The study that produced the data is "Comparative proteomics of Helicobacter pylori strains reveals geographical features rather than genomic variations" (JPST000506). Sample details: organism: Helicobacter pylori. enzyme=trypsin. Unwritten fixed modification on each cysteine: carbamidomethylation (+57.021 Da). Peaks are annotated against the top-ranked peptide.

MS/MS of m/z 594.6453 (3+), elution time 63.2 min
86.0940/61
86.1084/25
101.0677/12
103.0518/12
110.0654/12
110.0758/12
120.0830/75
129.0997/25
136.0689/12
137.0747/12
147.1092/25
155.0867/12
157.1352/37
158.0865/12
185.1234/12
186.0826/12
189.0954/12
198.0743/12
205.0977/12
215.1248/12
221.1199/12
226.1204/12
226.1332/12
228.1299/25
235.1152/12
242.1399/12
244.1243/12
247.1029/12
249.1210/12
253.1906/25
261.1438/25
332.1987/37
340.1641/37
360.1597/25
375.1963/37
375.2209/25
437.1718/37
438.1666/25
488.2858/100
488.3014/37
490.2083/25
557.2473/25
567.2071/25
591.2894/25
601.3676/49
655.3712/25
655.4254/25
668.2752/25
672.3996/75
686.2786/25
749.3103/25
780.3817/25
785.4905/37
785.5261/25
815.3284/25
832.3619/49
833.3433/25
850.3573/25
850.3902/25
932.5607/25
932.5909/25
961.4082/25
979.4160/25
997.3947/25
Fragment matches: y3 +NNK at 375.1963 | y4 +L at 488.2858 | y5 +L at 601.3676 | y6 +A at 672.3996 | y7 +L at 785.4905 | y8 +F at 932.5607 | b6 at 749.3103 | b7 +T at 850.3573 | y2-NH3 at 244.1243 | y6-NH3 at 655.3712 | b7-H2O at 832.3619 | b7-NH3 at 833.3433 | b8-H2O at 979.4160 | a2 at 249.1210 | FLA internal at 332.1987 | imm(L/I) at 86.0940 | imm(F) at 120.0830
Top candidate: FEQNTETFLALLNNK (99%)
Precursor mass error: +8.1 ppm
Intensity explained: 42%
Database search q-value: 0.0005